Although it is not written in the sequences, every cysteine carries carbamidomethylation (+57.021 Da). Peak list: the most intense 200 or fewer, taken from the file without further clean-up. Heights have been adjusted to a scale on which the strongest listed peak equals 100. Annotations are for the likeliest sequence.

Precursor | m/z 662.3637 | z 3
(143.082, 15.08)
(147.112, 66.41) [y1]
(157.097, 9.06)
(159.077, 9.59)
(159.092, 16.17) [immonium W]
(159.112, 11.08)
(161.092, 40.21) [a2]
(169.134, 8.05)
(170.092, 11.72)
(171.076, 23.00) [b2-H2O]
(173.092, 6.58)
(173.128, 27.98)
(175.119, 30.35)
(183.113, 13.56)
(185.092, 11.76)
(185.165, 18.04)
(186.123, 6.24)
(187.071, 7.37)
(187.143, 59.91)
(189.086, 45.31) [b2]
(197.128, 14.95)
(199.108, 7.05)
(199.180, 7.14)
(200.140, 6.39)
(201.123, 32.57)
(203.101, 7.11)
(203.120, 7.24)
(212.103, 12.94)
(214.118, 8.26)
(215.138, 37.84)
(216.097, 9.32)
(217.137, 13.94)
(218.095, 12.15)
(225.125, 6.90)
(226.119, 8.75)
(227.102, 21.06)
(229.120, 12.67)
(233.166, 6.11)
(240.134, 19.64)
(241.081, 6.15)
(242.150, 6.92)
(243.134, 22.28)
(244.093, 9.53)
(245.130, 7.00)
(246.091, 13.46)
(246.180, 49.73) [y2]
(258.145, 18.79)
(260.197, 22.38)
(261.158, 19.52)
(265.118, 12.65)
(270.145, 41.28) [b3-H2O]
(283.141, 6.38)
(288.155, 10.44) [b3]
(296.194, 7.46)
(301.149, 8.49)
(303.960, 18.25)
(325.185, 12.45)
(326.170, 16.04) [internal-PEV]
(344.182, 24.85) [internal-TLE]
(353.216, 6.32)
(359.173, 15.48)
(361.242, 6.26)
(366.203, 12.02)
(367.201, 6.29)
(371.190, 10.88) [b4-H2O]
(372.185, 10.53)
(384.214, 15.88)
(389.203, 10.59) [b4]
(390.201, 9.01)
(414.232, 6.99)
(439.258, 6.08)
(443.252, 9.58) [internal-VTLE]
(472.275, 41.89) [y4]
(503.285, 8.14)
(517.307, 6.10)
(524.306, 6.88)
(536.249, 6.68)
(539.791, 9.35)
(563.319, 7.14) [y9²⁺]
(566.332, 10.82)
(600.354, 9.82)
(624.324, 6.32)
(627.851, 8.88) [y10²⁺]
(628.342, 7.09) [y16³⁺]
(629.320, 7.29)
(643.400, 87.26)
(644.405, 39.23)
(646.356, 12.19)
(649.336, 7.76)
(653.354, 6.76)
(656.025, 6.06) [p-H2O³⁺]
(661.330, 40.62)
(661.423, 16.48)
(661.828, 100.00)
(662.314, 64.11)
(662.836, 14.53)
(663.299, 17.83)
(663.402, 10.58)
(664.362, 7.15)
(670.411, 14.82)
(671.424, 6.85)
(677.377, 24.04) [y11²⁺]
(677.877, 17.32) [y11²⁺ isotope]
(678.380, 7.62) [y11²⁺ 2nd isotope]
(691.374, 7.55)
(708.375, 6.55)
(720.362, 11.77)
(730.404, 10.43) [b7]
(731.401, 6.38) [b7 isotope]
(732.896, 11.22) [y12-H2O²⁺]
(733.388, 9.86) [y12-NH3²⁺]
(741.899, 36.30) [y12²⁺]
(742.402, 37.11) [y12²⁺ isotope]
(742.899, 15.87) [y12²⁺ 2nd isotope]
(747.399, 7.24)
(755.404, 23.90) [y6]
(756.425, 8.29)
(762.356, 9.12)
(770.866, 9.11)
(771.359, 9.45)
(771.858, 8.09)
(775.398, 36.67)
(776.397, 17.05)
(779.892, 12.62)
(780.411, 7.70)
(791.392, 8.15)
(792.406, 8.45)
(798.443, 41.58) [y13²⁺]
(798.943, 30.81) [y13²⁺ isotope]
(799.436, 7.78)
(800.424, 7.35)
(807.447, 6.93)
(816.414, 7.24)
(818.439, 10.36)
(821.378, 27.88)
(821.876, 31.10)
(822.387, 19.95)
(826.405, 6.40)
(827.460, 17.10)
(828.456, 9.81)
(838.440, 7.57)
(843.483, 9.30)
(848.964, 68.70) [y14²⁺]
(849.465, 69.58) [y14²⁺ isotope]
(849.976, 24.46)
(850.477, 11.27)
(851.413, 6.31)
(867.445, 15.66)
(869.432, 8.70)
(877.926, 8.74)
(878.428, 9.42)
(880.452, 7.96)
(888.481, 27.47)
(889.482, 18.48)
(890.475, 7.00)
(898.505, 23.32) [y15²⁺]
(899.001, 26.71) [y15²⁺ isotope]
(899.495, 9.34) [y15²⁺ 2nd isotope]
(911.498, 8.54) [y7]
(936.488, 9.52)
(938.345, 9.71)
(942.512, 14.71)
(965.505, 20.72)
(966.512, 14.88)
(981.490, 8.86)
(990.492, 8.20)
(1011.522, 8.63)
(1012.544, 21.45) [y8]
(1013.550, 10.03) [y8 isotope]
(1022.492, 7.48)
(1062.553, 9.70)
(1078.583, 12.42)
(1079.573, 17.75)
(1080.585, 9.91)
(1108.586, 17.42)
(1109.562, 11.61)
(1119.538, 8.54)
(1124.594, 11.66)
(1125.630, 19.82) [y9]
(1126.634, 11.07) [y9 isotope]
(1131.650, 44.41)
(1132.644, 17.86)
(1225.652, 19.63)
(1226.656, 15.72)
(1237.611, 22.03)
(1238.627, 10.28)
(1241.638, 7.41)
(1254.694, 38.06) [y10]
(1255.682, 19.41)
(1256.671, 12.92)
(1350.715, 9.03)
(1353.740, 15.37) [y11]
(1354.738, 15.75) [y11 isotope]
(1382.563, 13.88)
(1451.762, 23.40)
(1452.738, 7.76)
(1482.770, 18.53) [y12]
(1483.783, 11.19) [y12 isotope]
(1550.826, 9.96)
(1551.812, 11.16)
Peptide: TSVTLEVELTRPWPEVK via the M+1 peak (0.90)
Mods: none | Elemental formula: C90H146N22O28 | Bond coverage: 14 of 16 | Observed mass: 1984.069 Da (M+1 peak)

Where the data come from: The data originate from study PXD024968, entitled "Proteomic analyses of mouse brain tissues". Sample origin: Mus musculus. For digestion, trypsin was used. Acquired on Q Exactive HF with HCD.